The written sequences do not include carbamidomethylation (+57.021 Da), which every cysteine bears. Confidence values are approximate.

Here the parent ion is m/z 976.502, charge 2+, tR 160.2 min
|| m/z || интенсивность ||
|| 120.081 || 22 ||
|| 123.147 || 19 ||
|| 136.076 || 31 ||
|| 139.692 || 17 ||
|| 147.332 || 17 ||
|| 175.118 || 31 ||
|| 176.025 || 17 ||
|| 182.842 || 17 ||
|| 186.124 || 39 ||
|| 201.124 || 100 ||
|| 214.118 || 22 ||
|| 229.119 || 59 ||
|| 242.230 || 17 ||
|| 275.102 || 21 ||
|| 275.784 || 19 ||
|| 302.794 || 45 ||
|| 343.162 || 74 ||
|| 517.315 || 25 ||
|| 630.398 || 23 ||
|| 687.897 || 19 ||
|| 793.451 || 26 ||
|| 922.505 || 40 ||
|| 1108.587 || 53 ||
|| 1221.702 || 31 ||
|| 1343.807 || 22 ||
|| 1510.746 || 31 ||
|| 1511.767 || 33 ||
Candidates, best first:
- DLNVDSSLSVEYLTGLAR: very strong, 99%
PTMs: none
Formula: C84H138N22O31
Calculated monoisotopic mass: 1950.9898 Da
Bond coverage: 10 of 17
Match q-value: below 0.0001
Protein's organism: Proteus mirabilis
Observed mass: 1950.989 Da
Annotation: y1 175.118 | y5 517.315 | y6 630.398 | y7 793.451 | y8 922.505 | y10 1108.587 | y11 1221.702 | y14 1510.746 | b2 229.119 | b3 343.162 | a2 201.124 | internal NV-CO 186.124 | internal NV 214.118 | immonium Y 136.076

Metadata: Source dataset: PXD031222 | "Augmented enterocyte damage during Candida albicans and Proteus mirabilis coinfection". Organisms in this study: Candida albicans and Proteus mirabilis HI4320. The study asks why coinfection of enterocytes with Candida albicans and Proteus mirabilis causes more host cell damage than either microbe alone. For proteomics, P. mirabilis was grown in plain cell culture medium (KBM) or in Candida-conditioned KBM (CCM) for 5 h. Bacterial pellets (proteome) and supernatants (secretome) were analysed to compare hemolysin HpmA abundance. Experimental condition: strain: HI4320; medium: KBM cell culture medium; treatment: none (unconditioned medium); time: 5 h. Proteins were digested with trypsin. Instrument for these spectra: Q Exactive HF.